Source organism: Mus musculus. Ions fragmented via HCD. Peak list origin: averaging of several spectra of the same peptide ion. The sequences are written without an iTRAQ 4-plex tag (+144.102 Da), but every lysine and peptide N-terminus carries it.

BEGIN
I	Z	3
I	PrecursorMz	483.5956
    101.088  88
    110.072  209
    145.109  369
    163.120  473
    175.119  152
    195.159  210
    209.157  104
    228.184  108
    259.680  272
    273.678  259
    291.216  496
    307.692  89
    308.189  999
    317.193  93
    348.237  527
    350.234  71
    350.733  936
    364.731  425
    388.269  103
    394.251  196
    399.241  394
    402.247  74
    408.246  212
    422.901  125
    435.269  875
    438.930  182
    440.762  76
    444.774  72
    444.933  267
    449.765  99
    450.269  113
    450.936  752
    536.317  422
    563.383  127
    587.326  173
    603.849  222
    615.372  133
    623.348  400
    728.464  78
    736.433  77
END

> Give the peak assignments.
y_1 +K at 291.216 | y_2 +G at 348.237 | y_3 +S at 435.269 | y_4 +T at 536.317 | y_5 +S at 623.348 | y_6 +L at 736.433 | b_1(2+) +K at 209.157 | b_2(2+) +E at 273.678 | b_3-98 at 615.372 | b_3-98(2+) at 308.189 | b_4-98(2+) at 364.731 | b_5-98(2+) at 408.246 | precursor-98(3+) at 450.936 | whole tag at 145.109

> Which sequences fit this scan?
KES[Phospho]LSTSGK
Probability: 0.99

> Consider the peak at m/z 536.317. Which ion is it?
The annotation at m/z 536.317 is y_4, which stands for the last 4 residues (TSGK), charge 1+.